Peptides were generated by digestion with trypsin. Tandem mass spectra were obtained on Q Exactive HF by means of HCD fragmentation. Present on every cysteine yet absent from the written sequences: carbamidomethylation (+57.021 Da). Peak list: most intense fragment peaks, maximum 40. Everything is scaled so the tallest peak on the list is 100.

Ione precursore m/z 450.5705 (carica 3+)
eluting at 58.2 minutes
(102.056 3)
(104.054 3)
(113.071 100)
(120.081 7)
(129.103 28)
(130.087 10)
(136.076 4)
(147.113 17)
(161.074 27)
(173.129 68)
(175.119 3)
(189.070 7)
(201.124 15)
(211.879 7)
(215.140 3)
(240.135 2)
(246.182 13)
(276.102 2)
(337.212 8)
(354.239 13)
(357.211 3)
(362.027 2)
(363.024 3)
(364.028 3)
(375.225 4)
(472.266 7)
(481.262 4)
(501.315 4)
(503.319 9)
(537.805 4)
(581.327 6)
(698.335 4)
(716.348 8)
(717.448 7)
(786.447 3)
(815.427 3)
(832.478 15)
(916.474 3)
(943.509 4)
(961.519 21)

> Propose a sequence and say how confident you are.
GMSLEDTLKEVK
P(correct): 0.99
Alternatives: none in contention

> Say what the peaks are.
102.06: imm E, 104.05: imm M, 129.10: y1-H2O, 130.09: y1-NH3, 147.11: y1, 161.07: a2, 189.07: b2, 246.18: y2, 276.10: b3, 357.21: y3-H2O, 375.23: y3, 481.26: y8(2+), 503.32: y4, 537.81: y9(2+), 581.33: y10(2+), 717.45: y6, 832.48: y7, 943.51: y8-H2O, 961.52: y8

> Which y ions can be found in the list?
y1, y2, y3, y4, y6, y7, y8, y9 and y10.

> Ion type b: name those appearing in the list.
b2 and b3.

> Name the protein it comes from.
Glycerol-3-phosphate dehydrogenase [NAD(P)+] (gpsA, Q182W5), residues 268 to 279.

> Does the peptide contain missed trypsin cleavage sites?
Missed cleavages: 1; C-terminal to K9.